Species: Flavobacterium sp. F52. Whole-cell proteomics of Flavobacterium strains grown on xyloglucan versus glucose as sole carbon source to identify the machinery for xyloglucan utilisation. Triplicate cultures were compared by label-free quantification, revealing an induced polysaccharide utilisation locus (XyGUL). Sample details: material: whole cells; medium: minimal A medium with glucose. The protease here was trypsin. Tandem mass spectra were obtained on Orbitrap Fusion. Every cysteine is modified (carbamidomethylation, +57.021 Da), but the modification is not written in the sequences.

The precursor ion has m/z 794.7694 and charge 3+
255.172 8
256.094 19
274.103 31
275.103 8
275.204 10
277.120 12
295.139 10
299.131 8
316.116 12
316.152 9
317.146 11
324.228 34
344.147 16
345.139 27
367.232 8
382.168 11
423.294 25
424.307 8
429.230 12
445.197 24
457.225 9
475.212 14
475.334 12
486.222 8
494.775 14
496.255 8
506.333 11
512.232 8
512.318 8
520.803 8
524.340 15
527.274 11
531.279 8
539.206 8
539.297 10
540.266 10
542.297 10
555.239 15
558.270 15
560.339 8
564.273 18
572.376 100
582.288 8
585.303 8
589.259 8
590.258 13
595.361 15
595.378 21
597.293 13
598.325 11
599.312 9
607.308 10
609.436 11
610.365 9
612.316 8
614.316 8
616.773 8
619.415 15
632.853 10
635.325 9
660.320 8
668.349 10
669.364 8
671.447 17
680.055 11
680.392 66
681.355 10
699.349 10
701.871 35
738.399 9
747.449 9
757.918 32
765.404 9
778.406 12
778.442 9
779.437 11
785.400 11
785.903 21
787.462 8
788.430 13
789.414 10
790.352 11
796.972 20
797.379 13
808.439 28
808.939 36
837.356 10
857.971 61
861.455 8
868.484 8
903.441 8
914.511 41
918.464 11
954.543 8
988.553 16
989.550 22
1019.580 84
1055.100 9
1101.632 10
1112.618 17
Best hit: ASDAPIIVTIGAGDLGEMVPSIKK
P(correct): 50%
Other possibilities: ASDAPIIVTIGAGDIGEMVPSIKK, probability 50%
I/L variants: identical fragment masses.
Precursor neutral mass: 2381.286 Da
Fragment ions (top candidate): b3-H2O (256.094), b3 (274.103), y2 (275.204), a4 (317.146), int(PII) (324.228), b4 (345.139), int(PIIV) (423.294), y9^2 (494.775), int(PIIVT) (524.340), y5 (572.376), b7 (668.349), y6 (671.447), y15^2 (757.918), y16^2 (808.439), y16^2 iso1 (808.939), y17^2 (857.971), b9 (868.484), y18^2 (914.511), y9 (988.553), y20^2 (1019.580), y21^2 (1055.100), y10 (1101.632), y22^2 (1112.618)